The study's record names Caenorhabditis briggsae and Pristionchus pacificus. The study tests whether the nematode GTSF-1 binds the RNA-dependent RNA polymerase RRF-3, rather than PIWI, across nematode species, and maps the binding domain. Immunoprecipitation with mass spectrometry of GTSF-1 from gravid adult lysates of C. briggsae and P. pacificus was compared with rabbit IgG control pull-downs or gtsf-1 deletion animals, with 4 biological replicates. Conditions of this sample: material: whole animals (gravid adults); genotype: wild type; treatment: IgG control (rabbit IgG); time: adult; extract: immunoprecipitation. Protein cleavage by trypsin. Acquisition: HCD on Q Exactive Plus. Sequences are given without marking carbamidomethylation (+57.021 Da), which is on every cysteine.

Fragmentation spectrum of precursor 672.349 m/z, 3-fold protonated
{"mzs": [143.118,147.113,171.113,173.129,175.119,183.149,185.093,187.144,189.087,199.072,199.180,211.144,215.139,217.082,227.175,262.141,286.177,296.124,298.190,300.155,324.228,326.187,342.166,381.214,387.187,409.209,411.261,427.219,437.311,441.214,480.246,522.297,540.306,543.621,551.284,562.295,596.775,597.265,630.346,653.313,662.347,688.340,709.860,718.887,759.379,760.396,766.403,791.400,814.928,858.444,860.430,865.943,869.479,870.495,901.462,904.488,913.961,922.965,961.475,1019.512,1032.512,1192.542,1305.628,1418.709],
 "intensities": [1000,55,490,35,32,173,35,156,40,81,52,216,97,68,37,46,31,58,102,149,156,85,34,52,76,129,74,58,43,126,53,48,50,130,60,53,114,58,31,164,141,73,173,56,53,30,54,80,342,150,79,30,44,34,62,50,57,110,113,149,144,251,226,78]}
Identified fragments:
| m/z | ion |
|---|---|
| 147.113 | y1+ +K |
| 262.141 | y2+ +D |
| 409.209 | y3+ +F |
| 480.246 | y4+ +A |
| 551.284 | y5+ +A |
| 688.340 | y6+ +H |
| 759.379 | y7+ +A |
| 860.430 | y8+ +T |
| 961.475 | y9+ +T |
| 1032.512 | y10+ +A |
| 1192.542 | y11+ +C |
| 596.775 | y11++ |
| 1305.628 | y12+ +L |
| 653.313 | y12++ |
| 1418.709 | y13+ +I |
| 709.860 | y13++ |
| 766.403 | y14++ +I |
| 814.928 | y15++ +P |
| 858.444 | y16++ +S |
| 922.965 | y17++ +E |
| 171.113 | b2+ +GI |
| 300.155 | b3+ +E |
| 387.187 | b4+ +S |
| 913.961 | y17-H2O++ |
| 143.118 | a2+ |
| 183.149 | internal PI-CO |
| 185.093 | internal SP |
| 189.087 | internal ES-CO |
| 199.072 | internal ES-H2O |
| 199.180 | internal II-CO |
| 211.144 | internal PI |
| 217.082 | internal ES |
| 227.175 | internal II |
| 324.228 | internal PII |
| 411.261 | internal SPII |
| 427.219 | internal IESP |
| 437.311 | internal PIIL |
Suggested sequence: GIESPIILCATTAHAAFDK
Probability correct: 0.99
Modified residues: only the fixed ones
Formula: C89H143N23O28S
Backbone bonds with an ion: 17 of 18
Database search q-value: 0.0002
Measured neutral mass: 2014.025 Da
Stretches of unproven order: G1-I2